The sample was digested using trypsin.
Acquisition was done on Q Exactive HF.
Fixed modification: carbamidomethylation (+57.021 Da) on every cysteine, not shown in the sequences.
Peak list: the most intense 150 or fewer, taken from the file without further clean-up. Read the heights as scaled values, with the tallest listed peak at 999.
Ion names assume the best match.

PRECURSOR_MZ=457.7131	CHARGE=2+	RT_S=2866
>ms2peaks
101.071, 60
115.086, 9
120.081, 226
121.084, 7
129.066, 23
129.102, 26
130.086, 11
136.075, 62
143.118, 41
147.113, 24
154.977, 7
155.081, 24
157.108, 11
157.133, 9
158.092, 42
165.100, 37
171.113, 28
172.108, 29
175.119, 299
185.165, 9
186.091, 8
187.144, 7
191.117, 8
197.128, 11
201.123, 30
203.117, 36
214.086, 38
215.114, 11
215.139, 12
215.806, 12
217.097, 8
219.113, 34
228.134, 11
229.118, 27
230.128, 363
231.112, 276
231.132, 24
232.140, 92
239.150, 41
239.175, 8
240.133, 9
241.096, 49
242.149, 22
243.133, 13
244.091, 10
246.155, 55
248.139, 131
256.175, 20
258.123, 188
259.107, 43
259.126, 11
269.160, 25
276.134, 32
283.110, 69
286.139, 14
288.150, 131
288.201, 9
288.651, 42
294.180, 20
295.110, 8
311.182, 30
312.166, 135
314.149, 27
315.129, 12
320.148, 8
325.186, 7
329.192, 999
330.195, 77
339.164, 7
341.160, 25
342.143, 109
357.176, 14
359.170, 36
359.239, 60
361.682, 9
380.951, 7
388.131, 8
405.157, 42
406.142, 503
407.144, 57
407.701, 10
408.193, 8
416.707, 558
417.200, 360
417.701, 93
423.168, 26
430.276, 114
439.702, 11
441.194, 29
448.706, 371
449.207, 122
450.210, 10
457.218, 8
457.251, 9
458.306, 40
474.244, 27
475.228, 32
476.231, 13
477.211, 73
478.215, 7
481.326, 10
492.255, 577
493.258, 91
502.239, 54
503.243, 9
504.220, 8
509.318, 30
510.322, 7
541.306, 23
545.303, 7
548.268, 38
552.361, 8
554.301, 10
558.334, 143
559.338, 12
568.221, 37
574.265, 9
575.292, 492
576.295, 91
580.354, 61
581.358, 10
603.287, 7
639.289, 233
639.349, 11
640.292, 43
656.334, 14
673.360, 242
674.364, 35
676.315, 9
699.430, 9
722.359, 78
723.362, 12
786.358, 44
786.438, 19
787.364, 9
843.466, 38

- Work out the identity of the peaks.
  101.071,a1
120.081,immonium F
121.084,immonium F isotope
136.075,immonium Y
155.081,int PG
157.108,y1-H2O
158.092,y1-NH3
175.119,y1
215.114,y2-NH3
232.140,y2
248.139,a2
258.123,b2-H2O
259.107,b2-NH3
259.126,b2-H2O isotope
276.134,b2
288.150,y5-CH4SO++
288.651,y5-CH4SO++ isotope
295.110,int FM(ox)
311.182,y3-H2O
312.166,y3-NH3
320.148,y5++
329.192,y3
330.195,y3 isotope
359.170,b3-CH4SO
405.157,b3-H2O
406.142,b3-NH3
407.144,b3-NH3 isotope
423.168,b3
448.706,precursor-H2O++
449.207,precursor-H2O++ isotope
474.244,y4-H2O
475.228,y4-NH3
476.231,y4-NH3 isotope
492.255,y4
493.258,y4 isotope
568.221,b4-H2O
575.292,y5-CH4SO
576.295,y5-CH4SO isotope
639.289,y5
640.292,y5 isotope
722.359,y6-CH4SO
723.362,y6-CH4SO isotope
786.358,y6
787.364,y6 isotope

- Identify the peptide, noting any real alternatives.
  QFM(ox)YPGR, confident, 99%

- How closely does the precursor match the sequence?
  Expected m/z 457.7131; deviation 0.0 ppm.

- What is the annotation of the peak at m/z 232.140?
  The ion at m/z 232.140 is y2, corresponding to the last 2 residues (GR), charge 1+.

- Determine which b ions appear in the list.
  b2 and b3.